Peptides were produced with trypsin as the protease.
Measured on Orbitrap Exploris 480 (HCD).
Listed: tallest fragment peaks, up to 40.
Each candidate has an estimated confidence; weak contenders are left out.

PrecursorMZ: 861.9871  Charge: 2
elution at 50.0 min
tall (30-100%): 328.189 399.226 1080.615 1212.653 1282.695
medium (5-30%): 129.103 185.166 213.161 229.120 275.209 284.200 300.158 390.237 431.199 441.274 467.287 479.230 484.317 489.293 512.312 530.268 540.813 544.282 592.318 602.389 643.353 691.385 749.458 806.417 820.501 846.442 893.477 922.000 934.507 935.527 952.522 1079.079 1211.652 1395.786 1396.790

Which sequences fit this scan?
LDVLAMPYAFIVDKK (99%)

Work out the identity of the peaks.
129.103	y1-H2O
185.166	VL-CO internal
213.161	VL internal
229.120	b2
275.209	y2
284.200	VLA internal
328.189	b3
390.237	y3
399.226	DVLA internal
441.274	b4
479.230	PYAF internal
484.317	a5
512.312	b5
540.813	y9(2+)
592.318	PYAFI internal
602.389	y5
643.353	b6
691.385	PYAFIV internal
749.458	y6
820.501	y7
1080.615	y9
1211.652	y10
1212.653	y10 isotope
1282.695	y11
1395.786	y12

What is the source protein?
Heme-binding protein A (DEACI_2838, A0A8S0Y3K4), residues 194 to 208.

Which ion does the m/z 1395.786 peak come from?
The peak at m/z 1395.786 belongs to y12, i.e. the last 12 residues (LAMPYAFIVDKK), charge 1+.